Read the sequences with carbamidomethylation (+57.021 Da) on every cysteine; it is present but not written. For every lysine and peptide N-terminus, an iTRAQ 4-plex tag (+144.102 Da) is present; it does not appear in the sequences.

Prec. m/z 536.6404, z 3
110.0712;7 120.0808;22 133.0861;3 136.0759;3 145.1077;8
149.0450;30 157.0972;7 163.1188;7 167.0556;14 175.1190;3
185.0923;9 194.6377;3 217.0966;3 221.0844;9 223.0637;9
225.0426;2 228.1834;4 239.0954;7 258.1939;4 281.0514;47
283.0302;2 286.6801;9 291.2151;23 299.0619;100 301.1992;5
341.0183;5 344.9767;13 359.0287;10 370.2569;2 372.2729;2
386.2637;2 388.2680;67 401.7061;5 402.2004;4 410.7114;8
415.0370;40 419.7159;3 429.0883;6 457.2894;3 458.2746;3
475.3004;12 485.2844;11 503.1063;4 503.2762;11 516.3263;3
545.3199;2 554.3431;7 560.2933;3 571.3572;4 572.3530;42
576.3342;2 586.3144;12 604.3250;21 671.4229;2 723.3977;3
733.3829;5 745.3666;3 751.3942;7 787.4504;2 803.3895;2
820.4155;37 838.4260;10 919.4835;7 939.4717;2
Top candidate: IMNTFSVVPSPK (very high, 99%)
PTMs: only the fixed ones; Mass error: -0.2 ppm; Order not shown by the fragments: M2-N3
Annotation:
291.2151	y1
388.2680	y2
194.6377	y2^2
475.3004	y3
572.3530	y4
286.6801	y4^2
671.4229	y5
258.1939	b1
503.2762	b3
604.3250	b4
751.3942	b5
838.4260	b6
370.2569	y2-18
457.2894	y3-18
458.2746	y3-17
554.3431	y4-18
586.3144	b4-18
733.3829	b5-18
820.4155	b6-18
919.4835	b7-18
576.3342	a4
723.3977	a5
157.0972	int PS-28
185.0923	int PS
120.0808	F immonium
145.1077	cleaved tag

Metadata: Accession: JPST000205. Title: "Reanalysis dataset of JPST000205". Material from Homo sapiens was analysed. Sample conditions: strain: HCT116; material: cells; health: colorectal cancer; itraq mix: metastatic clone (116, 117) vs non-metastatic parent clone (114, 115). The digesting enzyme was trypsin. MS used: LTQ Orbitrap Velos.